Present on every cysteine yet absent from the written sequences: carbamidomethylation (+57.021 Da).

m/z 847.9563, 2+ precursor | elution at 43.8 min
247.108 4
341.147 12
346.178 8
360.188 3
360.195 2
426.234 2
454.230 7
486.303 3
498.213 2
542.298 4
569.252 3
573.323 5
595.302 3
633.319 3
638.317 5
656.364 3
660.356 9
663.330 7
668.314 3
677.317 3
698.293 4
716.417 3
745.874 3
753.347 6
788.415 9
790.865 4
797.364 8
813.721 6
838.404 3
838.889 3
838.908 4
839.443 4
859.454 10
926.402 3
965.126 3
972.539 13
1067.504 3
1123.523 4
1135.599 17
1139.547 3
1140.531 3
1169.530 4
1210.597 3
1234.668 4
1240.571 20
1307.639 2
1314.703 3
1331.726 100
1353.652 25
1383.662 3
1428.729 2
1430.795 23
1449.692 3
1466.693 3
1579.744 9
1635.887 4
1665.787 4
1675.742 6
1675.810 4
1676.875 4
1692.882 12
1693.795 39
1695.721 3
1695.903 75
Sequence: YTVPVYIAQSPISEK
Probability correct: 99%
Modified residues: none
Mass error: +3.2 ppm
Bonds covered: 9 of 14
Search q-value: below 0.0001
Order not shown by the fragments: Y1-T2, P11-K15
Labelled peaks: b_2-H2O at 247.108, b_3-H2O at 346.178, internal PVY at 360.195, internal QSPI at 426.234, b_5-H2O at 542.298, y_5 at 573.323, y_6 at 660.356, y_7 at 788.415, prec-NH3++ at 839.443, y_8 at 859.454, y_9 at 972.539, y_10 at 1135.599, y_11 at 1234.668, b_12-H2O at 1314.703, y_12 at 1331.726, y_13 at 1430.795

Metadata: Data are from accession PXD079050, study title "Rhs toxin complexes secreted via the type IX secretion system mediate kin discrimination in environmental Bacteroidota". The specimen is from Chryseobacterium nematophagum. The sample: material: culture supernatant (secreted proteins); time: overnight culture; extract: TCA precipitation. Protein digestion was performed with trypsin. Analysis was carried out on timsTOF HT.